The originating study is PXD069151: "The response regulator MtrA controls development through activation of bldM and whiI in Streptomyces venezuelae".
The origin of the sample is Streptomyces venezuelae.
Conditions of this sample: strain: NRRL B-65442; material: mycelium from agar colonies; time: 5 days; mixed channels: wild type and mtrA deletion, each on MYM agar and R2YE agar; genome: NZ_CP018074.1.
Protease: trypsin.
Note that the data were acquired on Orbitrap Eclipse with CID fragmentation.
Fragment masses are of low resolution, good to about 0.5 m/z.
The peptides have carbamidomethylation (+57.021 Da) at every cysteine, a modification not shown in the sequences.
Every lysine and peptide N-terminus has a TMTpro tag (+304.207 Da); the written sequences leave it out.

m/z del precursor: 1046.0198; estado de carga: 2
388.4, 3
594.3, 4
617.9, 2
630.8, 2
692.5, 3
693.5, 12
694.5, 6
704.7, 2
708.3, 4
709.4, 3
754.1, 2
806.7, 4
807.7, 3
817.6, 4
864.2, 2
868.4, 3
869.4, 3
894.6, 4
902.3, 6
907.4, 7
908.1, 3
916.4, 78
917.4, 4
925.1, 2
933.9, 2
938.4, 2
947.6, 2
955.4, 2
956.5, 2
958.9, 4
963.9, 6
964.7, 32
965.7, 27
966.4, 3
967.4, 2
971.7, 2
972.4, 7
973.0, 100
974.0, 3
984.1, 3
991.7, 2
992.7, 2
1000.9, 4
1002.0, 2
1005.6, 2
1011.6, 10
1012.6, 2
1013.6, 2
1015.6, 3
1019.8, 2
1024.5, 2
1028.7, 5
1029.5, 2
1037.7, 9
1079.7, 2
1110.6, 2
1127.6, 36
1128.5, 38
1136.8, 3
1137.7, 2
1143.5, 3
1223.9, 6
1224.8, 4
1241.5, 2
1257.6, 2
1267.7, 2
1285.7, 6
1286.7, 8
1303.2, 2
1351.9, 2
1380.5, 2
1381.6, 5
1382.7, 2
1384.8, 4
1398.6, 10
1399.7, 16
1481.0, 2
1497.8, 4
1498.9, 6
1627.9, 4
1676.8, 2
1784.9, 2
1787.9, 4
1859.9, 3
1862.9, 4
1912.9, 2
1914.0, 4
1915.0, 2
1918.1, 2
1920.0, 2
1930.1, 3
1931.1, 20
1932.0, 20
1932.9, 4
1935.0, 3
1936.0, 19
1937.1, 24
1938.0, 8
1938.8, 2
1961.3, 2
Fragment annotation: {"693.5": "y(3) +KIE", "806.7": "y(4) +I", "964.7": "y(6) +GT", "1079.7": "y(7) +D", "1136.8": "y(8) +G", "1223.9": "y(9) +S", "692.5": "y(10)(2+) +C", "1497.8": "y(11) +N", "594.3": "b(2) +CE", "708.3": "b(3) +N", "868.4": "b(4) +C", "955.4": "b(5) +S", "1127.6": "b(7) +GD", "1285.7": "b(9) +GT", "1398.6": "b(10) +I", "916.4": "b(11)(2+) +K", "938.4": "b(5)-NH3", "1110.6": "b(7)-NH3", "1380.5": "b(10)-H2O", "1381.6": "b(10)-NH3", "694.5": "y(3) iso1", "709.4": "b(3) iso1", "1137.7": "y(8) iso1", "1224.8": "y(9) iso1", "1382.7": "b(10)-NH3 iso1"}
Best match: CENCSGDGTIKIE
Assignment confidence: 99%
Also possible: none found
Formula: C73[13C]14H145N19[15N]4O31S2
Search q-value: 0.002
Organism: Streptomyces venezuelae